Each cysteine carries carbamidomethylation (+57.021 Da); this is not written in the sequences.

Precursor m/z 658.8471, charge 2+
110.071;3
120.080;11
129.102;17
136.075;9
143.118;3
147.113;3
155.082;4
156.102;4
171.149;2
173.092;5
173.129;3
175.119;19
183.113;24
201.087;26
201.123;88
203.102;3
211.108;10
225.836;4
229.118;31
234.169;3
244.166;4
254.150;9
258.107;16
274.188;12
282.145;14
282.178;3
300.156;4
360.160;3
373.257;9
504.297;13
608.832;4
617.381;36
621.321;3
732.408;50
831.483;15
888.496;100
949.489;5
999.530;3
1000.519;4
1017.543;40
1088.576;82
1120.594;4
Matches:
* EVAEGVDLMVVR | 99%
Mods: none; Molecular formula: C56H97N15O19S; Matched intensity: 82%; Backbone bonds with an ion: 10 of 11; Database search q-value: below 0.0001; Protein: 3-isopropylmalate dehydrogenase (LOC101247914, A0A3Q7GDA5); Organism: Solanum lycopersicum; Measured neutral mass: 1315.680 Da
Peaks accounted for: 173.09 [AE-CO internal] | 175.12 [y1] | 201.09 [AE internal] | 201.12 [a2] | 211.11 [b2-H2O] | 229.12 [b2] | 258.11 [AEG internal] | 274.19 [y2] | 282.15 [b3-H2O] | 300.16 [b3] | 360.16 [DLM internal] | 373.26 [y3] | 504.30 [y4] | 617.38 [y5] | 732.41 [y6] | 831.48 [y7] | 888.50 [y8] | 999.53 [y9-H2O] | 1000.52 [y9-NH3] | 1017.54 [y9] | 1088.58 [y10]

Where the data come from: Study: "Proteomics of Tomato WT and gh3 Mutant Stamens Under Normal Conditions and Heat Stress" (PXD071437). Source organism: Solanum lycopersicum. Sample conditions: strain: Micro-Tom; material: stamens from 10 mm floral buds. Digestion protease: trypsin. Tandem mass spectra were obtained on Q Exactive.